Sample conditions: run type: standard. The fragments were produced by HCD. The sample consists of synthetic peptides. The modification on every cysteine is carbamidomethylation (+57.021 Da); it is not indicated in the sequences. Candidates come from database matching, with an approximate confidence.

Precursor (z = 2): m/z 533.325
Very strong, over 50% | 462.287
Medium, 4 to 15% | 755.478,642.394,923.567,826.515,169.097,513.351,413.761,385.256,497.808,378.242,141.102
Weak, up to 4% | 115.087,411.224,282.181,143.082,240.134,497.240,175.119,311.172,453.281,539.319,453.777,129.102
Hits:
* AAPALEKPIR [0.99]
Modified residues: none | Formula: C48H84N14O13 | Calculated monoisotopic mass: 1064.6342 Da | Bonds covered: 8 of 9 | Measured neutral mass: 1064.635 Da | Stretches of unproven order: P8-I9
Peak labels: a2+ = 115.087 | internal AP-CO = 141.102 | b2+ = 143.082 | internal AP = 169.097 | y1+ = 175.119 | b3+ = 240.134 | internal PAL = 282.181 | b4+ = 311.172 | y6++ = 378.242 | y3+ = 385.256 | internal PALE = 411.224 | y7++ = 413.761 | y8-H2O++ = 453.281 | y8-NH3++ = 453.777 | y8++ = 462.287 | y9++ = 497.808 | y4+ = 513.351 | internal PALEK = 539.319 | y5+ = 642.394 | y6+ = 755.478 | y7+ = 826.515 | y8+ = 923.567